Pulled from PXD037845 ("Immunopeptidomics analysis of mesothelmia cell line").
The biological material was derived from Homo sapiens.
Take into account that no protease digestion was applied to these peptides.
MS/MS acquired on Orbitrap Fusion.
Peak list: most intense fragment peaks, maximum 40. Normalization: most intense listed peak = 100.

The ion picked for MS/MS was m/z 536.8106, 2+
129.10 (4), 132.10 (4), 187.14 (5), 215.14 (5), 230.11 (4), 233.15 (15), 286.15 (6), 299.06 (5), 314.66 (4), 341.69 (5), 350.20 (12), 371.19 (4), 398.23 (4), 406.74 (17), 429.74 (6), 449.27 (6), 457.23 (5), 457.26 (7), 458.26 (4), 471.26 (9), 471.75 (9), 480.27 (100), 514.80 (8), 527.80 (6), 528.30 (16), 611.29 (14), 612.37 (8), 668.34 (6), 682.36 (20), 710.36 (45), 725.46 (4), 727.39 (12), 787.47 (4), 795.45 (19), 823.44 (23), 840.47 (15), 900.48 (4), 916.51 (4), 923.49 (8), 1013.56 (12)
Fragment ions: y1 (132.10); y2 (233.15); y7 (787.47); y8 (916.51); b2 (286.15); b5++ (314.66); b6 (727.39); b7 (840.47); b8++ (471.26); y2-H2O (215.14); b5-NH3 (611.29); b6-NH3 (710.36); b7-NH3 (823.44); p-H2O++ (527.80); p-NH3++ (528.30)
Likeliest peptide: REREGVITI, very high
Calculated monoisotopic mass: 1071.6037 Da | Explained intensity: 39% | Species: Homo sapiens | Measured neutral mass: 1071.607 Da